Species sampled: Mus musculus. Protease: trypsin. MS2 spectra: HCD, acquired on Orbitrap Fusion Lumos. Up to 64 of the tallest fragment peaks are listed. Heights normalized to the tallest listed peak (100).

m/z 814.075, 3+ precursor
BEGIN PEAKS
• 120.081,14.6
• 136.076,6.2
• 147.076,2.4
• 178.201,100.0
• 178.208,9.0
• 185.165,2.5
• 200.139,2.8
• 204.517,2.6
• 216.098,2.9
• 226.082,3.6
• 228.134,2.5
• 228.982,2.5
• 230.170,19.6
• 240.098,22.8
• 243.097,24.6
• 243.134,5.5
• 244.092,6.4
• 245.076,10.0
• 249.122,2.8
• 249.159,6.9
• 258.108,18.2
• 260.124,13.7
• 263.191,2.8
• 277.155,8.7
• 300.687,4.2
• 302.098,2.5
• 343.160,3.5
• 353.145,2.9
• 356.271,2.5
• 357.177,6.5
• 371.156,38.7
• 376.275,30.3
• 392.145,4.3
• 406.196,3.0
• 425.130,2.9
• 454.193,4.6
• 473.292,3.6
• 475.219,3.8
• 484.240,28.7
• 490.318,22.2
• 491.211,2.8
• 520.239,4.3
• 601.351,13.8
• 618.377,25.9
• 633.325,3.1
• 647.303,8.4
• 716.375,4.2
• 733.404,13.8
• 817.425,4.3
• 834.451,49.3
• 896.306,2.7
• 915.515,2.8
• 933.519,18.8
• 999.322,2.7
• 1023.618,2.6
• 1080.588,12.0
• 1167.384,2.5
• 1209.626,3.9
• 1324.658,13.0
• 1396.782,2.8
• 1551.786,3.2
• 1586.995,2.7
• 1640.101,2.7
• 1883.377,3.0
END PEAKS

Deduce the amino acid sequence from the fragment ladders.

The precursor appears at m/z 814.075 with charge 3+; its neutral mass is 2439.203 Da.

We read the y series from the C-terminus, starting from water plus a proton (19.018):
y1 376.275: +357.257 = K(+229.16)
y2 490.318: +114.043 = N
y3 618.377: +128.059 = Q
y4 733.404: +115.027 = D
y5 834.451: +101.047 = T
y6 933.519: +99.068 = V
y7 1080.588: +147.069 = F
y8 1209.626: +129.038 = E
y9 1324.658: +115.032 = D
y11 1551.786: +227.128 = perhaps A + R, or L/I + N, or Q + V (order unknown)
Going from the last y ion to the whole peptide (MH+): 888.42 = residues not identified by this step

b ions read from the N-terminal end; the starting point is a proton (1.007):
b2 243.097: +242.090 = perhaps N + Q (order unknown)
b3 371.156: +128.059 = Q
b4 484.240: +113.084 = L/I
b5 647.303: +163.063 = Y

From b 647.303, y 1551.786 and the neutral mass: 242.13 = perhaps E + L/I (order unknown)

Reading, N- to C-terminus: <gap 242.090>QLY<gap 242.13><gap 227.128>DEFVTDQNK[TMT6plex] (unresolved stretches are given as masses). Leu and Ile weigh the same, so both are written L.

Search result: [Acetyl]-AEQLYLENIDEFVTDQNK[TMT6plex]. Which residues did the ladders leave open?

[Acetyl]-AE accounts for the 242.090 gap (calc. 242.090).
LE accounts for the 242.13 gap (calc. 242.127).
NI accounts for the 227.128 gap (calc. 227.127).
Calculated mass 2439.201 Da; observed 2439.203 Da.

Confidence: 99%
Marked peaks:
120.081	imm(F)
136.076	imm(Y)
200.139	int NI-CO
216.098	int EN-CO
226.082	int EN-H2O
228.134	int NI
230.170	intact tag
240.098	int EQ-H2O
243.097	b2
243.134	int LE
244.092	int EN
245.076	int DE
249.159	int LY-CO
258.108	int EQ
277.155	int LY
343.160	a3
353.145	b3-H2O
357.177	int LEN
371.156	b3
376.275	y1
392.145	int DEF
406.196	int YLE
473.292	y2-NH3
484.240	b4
490.318	y2
491.211	int DEFV
520.239	int YLEN
601.351	y3-NH3
618.377	y3
647.303	b5
716.375	y4-NH3
733.404	y4
817.425	y5-NH3
834.451	y5
915.515	y6-H2O
933.519	y6
1080.588	y7
1209.626	y8
1324.658	y9
1551.786	y11